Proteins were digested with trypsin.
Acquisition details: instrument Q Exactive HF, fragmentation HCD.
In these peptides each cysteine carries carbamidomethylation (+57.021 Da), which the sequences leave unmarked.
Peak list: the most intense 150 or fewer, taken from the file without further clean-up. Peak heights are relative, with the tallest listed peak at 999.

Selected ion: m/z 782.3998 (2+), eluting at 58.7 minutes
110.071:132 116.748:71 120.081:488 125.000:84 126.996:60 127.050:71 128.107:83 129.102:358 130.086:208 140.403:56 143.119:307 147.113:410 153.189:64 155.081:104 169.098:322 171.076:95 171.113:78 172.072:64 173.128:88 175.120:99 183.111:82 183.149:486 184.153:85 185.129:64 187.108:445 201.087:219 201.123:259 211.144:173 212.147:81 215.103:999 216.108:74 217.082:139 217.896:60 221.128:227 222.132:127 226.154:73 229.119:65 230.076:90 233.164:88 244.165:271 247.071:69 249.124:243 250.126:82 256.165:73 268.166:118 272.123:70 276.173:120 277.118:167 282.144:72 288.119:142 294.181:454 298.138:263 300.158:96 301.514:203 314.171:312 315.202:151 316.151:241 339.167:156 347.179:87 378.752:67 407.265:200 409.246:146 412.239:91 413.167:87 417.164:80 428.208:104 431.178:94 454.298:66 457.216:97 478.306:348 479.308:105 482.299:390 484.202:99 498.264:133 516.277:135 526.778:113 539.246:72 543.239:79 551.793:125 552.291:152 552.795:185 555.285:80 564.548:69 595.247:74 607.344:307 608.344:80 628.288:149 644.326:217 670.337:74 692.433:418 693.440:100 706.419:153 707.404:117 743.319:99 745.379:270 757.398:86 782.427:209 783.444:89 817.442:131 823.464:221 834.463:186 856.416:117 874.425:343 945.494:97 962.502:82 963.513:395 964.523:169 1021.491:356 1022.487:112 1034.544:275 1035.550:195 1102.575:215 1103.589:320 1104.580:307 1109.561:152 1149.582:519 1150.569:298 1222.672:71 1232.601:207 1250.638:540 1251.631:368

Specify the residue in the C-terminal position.
That is lysine (K).

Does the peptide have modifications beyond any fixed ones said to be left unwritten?
No, nothing to report.

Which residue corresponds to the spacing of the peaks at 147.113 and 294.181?
Gap 147.068: phenylalanine (F), residue mass 147.068.

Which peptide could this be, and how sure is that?
VDVTDAEQVEALFK (very high)

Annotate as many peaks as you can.
120.081 = Imm-F | 129.102 = y1-H2O | 130.086 = y1-NH3 | 147.113 = y1 | 187.108 = a2 | 215.103 = b2 | 216.108 = b2 iso1 | 276.173 = y2-H2O | 282.144 = internal VEA-H2O | 288.119 = internal TDA | 294.181 = y2 | 298.138 = internal DVT-H2O | 300.158 = internal VEA | 314.171 = b3 | 316.151 = internal DVT | 407.265 = y3 | 417.164 = internal TDAE | 431.178 = internal DVTD | 478.306 = y4 | 479.308 = y4 iso1 | 607.344 = y5 | 608.344 = y5 iso1 | 706.419 = y6 | 817.442 = y7-NH3 | 834.463 = y7 | 945.494 = y8-H2O | 963.513 = y8 | 964.523 = y8 iso1 | 1034.544 = y9 | 1035.550 = y9 iso1 | 1149.582 = y10 | 1250.638 = y11 | 1251.631 = y11 iso1